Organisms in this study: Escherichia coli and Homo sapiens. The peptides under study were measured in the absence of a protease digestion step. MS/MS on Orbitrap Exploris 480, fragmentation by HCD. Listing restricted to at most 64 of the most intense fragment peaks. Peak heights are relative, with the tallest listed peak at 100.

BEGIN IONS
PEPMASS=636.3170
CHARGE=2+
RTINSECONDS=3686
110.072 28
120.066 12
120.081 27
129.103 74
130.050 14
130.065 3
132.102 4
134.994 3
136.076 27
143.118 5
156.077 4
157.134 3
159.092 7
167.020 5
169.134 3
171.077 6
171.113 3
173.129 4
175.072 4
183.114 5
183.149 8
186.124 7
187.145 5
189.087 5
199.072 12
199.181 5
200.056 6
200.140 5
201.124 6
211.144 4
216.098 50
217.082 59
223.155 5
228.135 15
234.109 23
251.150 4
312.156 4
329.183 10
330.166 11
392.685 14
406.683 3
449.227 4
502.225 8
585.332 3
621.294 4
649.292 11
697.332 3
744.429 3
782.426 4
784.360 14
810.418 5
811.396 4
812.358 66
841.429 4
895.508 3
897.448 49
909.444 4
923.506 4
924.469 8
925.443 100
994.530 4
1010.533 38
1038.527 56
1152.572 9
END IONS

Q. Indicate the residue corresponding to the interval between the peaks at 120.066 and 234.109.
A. The gap amounts to 114.043; the matching residue is asparagine (N) at residue mass 114.043.

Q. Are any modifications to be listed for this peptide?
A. None to report.

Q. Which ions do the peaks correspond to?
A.
mz,ion
120.066,y1
120.081,immonium F
136.076,immonium Y
189.087,a2
199.072,b2-H2O
200.140,internal-LN-CO
216.098,y2-H2O
217.082,b2
228.135,internal-LN
234.109,y2
329.183,y3-H2O
330.166,y3-NH3
406.683,b6++
502.225,b4
649.292,b5
784.360,a6
812.358,b6
897.448,a7
925.443,b7
1010.533,a8
1038.527,b8
1152.572,b9

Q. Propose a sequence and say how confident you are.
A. DTERFYILNT, 99%

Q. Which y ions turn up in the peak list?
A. y1 and y2.

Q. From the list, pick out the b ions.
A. b2, b4, b5, b6, b7, b8 and b9.

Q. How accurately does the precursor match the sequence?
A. A theoretical m/z of 636.3170 puts the error at +0.1 ppm.

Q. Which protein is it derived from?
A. Cytosolic purine 5'-nucleotidase (NT5C2, P49902, Homo sapiens), residues 146 to 155.